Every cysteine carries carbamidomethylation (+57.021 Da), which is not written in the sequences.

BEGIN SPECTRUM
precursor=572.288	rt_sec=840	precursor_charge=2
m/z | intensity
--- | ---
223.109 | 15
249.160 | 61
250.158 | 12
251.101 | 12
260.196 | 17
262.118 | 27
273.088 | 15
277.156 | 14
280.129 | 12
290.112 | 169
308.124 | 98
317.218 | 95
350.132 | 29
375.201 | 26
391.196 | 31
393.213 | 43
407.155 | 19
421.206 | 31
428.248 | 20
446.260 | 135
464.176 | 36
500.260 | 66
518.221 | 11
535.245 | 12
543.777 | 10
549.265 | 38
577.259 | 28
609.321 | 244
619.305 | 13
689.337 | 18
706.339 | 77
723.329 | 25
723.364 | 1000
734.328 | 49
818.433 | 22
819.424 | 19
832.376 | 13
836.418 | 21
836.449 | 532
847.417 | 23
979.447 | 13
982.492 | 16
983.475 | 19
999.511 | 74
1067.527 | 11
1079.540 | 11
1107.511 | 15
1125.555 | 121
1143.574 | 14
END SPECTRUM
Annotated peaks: 260.196: y2, 317.218: y3, 446.260: y4, 609.321: y5, 723.364: y6, 836.449: y7, 999.511: y8, 500.260: y8++, 543.777: y9++, 308.124: b3, 421.206: b4, 535.245: b5, 428.248: y4-H2O, 706.339: y6-NH3, 818.433: y7-H2O, 819.424: y7-NH3, 982.492: y8-NH3, 290.112: b3-H2O, 518.221: b5-NH3, 979.447: b9-H2O, 280.129: a3, 393.213: a4, 223.109: internal SY-CO, 249.160: internal YI-CO, 251.101: internal SY, 277.156: internal YI, 350.132: internal YEG, 391.196: internal YIN, 407.155: internal NYE, 464.176: internal NYEG
Ranking: {"GSYINYEGLK": "high, 99%"}
Mods: none
Chemical formula: C52H78N12O17
Theoretical neutral mass: 1142.5608 Da
Share of listed intensity explained: 86%
Backbone bonds with an ion: 8 of 9
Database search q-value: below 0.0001
Organism: Saccharomyces cerevisiae

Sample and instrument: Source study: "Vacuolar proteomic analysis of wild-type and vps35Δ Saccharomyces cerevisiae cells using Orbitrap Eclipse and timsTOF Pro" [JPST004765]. The sample is from Saccharomyces cerevisiae. Recorded for this sample: strain: BY4741; material: isolated vacuoles; genotype: wild type; time: stationary phase. The digesting enzyme was trypsin.